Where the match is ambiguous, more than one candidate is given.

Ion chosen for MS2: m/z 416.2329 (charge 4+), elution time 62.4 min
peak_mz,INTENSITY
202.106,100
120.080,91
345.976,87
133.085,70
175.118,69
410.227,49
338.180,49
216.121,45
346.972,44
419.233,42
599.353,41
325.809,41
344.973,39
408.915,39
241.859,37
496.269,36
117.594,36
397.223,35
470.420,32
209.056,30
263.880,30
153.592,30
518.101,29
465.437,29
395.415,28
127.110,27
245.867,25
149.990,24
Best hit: RLISEHTLLNFYR
Reliability: 0.90
Modifications: none | Formula: C76H120N22O20 | Calculated mass: 1660.9049 Da | Precursor mass error: -1.5 ppm | Explained intensity: 28% | Backbone bonds with an ion: 4 of 12 | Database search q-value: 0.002 | Species: Nitrospira moscoviensis | Observed mass: 1660.902 Da
Ions assigned: 120.080 [immonium F], 175.118 [y(1)], 338.180 [y(2)], 410.227 [b(7)-H2O²⁺], 419.233 [b(7)²⁺], 599.353 [b(5)]

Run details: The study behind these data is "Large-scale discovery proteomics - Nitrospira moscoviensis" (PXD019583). The specimen is from Nitrospira moscoviensis. Experimental condition: run type: fraction series; strain: M-1; genome: NZ_CP011801.1; material: cells; medium: NOB mineral salts medium with nitrite; setting: membrane bioreactor, steady state; extract: soluble protein fraction, high pH reversed-phase fractionated; fraction: high pH fraction 7. Cleaved with trypsin. Measured on Q Exactive.